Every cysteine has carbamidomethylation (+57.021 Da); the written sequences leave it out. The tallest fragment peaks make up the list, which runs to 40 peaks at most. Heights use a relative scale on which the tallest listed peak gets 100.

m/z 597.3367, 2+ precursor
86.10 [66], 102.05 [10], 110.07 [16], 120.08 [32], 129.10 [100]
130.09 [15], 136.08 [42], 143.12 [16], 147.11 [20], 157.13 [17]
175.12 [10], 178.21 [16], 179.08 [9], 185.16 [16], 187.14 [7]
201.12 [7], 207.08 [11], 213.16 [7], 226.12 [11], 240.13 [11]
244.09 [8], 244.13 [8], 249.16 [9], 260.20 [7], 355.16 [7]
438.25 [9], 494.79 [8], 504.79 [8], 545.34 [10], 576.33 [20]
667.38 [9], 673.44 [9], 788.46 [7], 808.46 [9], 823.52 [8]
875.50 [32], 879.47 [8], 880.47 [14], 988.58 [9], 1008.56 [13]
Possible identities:
1. (+42.01)-YLSDKAVSLR | probable
Mods: acetylation on the N-terminus
Chemical formula: C53H88N14O17
Matched intensity: 31%
Neutral mass: 1192.659 Da
Interpreted peaks:
* 175.12 = y1
* 545.34 = y5
* 673.44 = y6
* 788.46 = y7
* 875.50 = y8
* 438.25 = y8^2
* 988.58 = y9
* 494.79 = y9^2
* 86.10 = L/I immonium
* 136.08 = Y immonium

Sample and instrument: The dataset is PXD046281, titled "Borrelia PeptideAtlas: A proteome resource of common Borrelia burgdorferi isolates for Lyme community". This sample is of Borreliella burgdorferi origin. The sample: run type: fraction series; strain: B31-5A4; extract: total proteome, high pH reversed-phase fractionation; fraction: fraction 5.